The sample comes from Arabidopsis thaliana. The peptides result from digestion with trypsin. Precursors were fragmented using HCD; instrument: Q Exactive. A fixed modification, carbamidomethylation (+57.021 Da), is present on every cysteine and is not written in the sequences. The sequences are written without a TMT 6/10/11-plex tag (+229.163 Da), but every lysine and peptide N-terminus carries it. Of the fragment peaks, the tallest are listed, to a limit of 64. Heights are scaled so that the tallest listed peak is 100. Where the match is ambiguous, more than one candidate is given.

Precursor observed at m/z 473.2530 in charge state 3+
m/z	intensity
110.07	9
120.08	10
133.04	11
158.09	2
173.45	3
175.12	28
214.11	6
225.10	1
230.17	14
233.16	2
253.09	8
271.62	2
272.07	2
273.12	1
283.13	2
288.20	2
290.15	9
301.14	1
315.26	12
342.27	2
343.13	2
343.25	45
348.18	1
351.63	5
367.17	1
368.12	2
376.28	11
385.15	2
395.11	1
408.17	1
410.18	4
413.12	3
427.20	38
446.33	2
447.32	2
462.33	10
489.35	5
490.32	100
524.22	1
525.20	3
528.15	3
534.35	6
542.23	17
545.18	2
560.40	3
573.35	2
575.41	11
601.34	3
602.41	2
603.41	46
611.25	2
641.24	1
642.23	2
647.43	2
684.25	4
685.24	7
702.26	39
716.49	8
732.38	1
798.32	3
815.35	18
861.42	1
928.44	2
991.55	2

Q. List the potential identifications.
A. IFILCDHDR (confidence 99%)

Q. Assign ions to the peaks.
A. y1 (175.12), y2 (290.15), y3 (427.20), y3^2 (214.11), y4 (542.23), y4^2 (271.62), y5 (702.26), y5^2 (351.63), y6 (815.35), y6^2 (408.17), y7 (928.44), b1 (343.25), b2 (490.32), b3 (603.41), b4 (716.49), b6 (991.55), y1-NH3 (158.09), y2-NH3 (273.12), y3-NH3 (410.18), y4-H2O (524.22), y4-NH3 (525.20), y5-H2O (684.25), y5-NH3 (685.24), y6-NH3 (798.32), a1 (315.26), a2 (462.33), a3 (575.41), int. DH-CO (225.10), int. DH (253.09), int. DHD (368.12), int. CDH (413.12), int. CDHD (528.15), H immonium (110.07), F immonium (120.08), C(cam) immonium (133.04), intact tag (230.17)

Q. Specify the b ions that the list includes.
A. b1, b2, b3, b4 and b6.